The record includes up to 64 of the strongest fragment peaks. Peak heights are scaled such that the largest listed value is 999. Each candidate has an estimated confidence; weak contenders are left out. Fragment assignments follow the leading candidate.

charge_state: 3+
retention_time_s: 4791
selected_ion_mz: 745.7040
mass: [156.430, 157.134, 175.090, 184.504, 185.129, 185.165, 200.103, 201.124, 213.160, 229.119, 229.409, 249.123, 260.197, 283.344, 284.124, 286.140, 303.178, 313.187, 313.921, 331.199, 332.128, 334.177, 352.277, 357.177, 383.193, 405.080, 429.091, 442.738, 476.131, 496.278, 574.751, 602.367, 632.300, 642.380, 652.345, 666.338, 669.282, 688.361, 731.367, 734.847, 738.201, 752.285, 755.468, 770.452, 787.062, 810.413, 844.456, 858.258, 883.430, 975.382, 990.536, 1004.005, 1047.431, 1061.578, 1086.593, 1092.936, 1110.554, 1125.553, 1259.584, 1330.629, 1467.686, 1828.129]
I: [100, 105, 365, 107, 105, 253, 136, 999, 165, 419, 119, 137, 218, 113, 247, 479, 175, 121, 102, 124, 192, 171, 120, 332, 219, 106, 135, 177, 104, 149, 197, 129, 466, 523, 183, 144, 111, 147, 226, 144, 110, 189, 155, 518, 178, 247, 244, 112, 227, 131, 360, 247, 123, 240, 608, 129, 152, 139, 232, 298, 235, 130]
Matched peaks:
- a2, 201.124
- b2, 229.119
- b3, 286.140
- y2, 303.178
- int. IAQ, 313.187
- b4, 357.177
- y5, 632.300
- y6, 731.367
- y7, 844.456
- y16++, 883.430
- y19++, 1004.005
- y11, 1259.584
- y12, 1330.629
- y13, 1467.686
Suggested sequence: DLGAIAQVHAENGDIVAEEQR (0.99)
Monoisotopic mass: 2234.0927 Da
Precursor error: -1.1 ppm
Backbone bonds with an ion: 11 of 20
Source protein: Dihydropyrimidinase like 2b (dpysl2b, A0A8C4ERD1)
Residues: 279-299
Neutral mass: 2234.090 Da

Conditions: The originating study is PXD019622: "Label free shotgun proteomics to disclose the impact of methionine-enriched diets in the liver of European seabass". Species: Dicentrarchus labrax. Sample conditions: material: liver; time: 85 days of feeding. Proteolysis was carried out with trypsin. The instrument in this experiment was Q Exactive.